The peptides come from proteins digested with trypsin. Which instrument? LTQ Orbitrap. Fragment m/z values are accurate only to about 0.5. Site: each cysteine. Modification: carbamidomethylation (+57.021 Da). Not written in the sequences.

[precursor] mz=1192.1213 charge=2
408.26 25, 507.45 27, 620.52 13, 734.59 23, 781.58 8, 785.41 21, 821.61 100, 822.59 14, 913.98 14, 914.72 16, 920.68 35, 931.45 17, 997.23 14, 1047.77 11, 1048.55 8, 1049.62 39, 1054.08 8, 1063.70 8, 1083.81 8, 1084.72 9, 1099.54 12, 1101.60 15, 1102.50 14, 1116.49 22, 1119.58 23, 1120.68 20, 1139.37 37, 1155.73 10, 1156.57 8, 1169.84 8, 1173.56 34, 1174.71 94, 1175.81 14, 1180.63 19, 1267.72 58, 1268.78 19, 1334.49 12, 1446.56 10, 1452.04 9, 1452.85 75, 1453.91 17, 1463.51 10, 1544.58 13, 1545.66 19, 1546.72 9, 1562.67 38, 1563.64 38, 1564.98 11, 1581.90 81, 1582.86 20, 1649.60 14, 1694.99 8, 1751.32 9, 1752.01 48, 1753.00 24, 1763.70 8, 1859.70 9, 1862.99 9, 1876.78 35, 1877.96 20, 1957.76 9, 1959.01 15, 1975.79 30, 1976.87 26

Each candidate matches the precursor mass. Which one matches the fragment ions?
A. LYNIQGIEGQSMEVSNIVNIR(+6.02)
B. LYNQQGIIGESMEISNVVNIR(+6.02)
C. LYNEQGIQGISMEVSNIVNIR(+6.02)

A
Matched b and y ions by option: 24 for A, 14 for B and 19 for C.

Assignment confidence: 99%
Ions assigned: 408.26 [y3], 507.45 [y4], 620.52 [y5], 734.59 [y6], 785.41 [b7-NH3], 821.61 [y7], 822.59 [y7 iso1], 914.72 [b8-NH3], 920.68 [y8], 931.45 [b8], 997.23 [y18^2+], 1049.62 [y9], 1054.08 [y19^2+], 1099.54 [b10-NH3], 1116.49 [b10], 1180.63 [y10], 1267.72 [y11], 1268.78 [y11 iso1], 1334.49 [b12], 1452.85 [y13], 1453.91 [y13 iso1], 1463.51 [b13], 1545.66 [b14-NH3], 1546.72 [b14-NH3 iso1], 1562.67 [b14], 1563.64 [b14 iso1], 1581.90 [y14], 1582.86 [y14 iso1], 1649.60 [b15], 1694.99 [y15], 1752.01 [y16], 1753.00 [y16 iso1], 1763.70 [b16], 1862.99 [y17-NH3], 1876.78 [b17], 1877.96 [b17 iso1], 1959.01 [b18-NH3]